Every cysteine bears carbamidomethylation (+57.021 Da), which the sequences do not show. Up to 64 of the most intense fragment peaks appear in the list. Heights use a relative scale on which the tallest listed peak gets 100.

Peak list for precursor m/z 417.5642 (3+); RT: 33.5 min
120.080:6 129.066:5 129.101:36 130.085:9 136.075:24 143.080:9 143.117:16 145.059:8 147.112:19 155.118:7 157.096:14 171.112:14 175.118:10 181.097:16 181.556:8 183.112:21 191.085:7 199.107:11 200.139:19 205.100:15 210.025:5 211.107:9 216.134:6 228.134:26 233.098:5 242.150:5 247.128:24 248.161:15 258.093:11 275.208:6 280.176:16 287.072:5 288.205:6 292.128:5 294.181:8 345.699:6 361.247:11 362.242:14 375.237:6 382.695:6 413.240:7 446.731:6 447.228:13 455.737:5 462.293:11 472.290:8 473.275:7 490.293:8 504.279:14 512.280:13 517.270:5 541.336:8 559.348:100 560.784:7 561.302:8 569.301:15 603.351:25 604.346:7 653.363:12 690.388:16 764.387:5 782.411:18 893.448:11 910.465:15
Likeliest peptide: LNLQEYQSKK
How sure: secure
Also possible: nothing close
Modifications: none; Formula: C55H91N15O18; Cleavages seen: 9 of 9; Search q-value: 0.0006; Cleavage: one end was not made by the enzyme; Order not fixed by the main ion series: none
What each peak is: 129.101: y1-H2O; 130.085: y1-NH3; 136.075: immonium Y; 147.112: y1; 200.139: a2; 211.107: b2-NH3; 228.134: b2; 275.208: y2; 362.242: y3; 382.695: y6-H2O^2; 446.731: y7-H2O^2; 447.228: y7-NH3^2; 455.737: y7^2; 472.290: y4-H2O; 473.275: y4-NH3; 490.293: y4; 512.280: y8^2; 560.784: y9-NH3^2; 569.301: y9^2; 653.363: y5; 764.387: y6-H2O; 782.411: y6; 893.448: y7-NH3; 910.465: y7

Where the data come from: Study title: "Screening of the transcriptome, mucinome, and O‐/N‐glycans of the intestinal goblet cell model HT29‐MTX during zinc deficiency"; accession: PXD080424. Species: Homo sapiens. The proteins were cleaved with trypsin. The fragmentation method was HCD, and the measurements were made on Orbitrap Eclipse.